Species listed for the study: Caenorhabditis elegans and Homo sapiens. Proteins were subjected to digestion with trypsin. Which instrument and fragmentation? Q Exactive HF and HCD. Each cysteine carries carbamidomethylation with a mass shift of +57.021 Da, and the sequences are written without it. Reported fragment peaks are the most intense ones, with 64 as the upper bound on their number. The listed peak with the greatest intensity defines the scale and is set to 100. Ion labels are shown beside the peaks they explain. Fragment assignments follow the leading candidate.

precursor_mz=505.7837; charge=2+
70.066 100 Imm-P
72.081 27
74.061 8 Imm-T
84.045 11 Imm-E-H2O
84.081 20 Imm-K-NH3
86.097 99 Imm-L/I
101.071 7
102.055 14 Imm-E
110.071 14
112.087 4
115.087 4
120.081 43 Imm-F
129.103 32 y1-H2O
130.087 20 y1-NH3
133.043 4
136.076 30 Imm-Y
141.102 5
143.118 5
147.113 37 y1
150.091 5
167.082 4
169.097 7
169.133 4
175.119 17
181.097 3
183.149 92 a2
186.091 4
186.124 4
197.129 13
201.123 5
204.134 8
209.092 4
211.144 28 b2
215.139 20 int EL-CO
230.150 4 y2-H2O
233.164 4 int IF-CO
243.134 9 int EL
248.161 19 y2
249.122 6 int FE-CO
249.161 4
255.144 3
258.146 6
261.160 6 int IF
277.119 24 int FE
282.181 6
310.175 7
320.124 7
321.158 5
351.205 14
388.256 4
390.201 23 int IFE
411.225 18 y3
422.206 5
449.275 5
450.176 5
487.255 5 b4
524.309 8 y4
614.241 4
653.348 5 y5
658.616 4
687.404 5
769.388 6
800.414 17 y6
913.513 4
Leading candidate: PIFELYTK
Probability correct: 0.99
Alternative assignments: none found
Error: +4.4 ppm
Explained intensity: 74%
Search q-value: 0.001
Protein: Tripeptidyl-peptidase 2 (tpp-2, Q09541)
Location: 165-172
Organism: Caenorhabditis elegans
Measured neutral mass: 1009.553 Da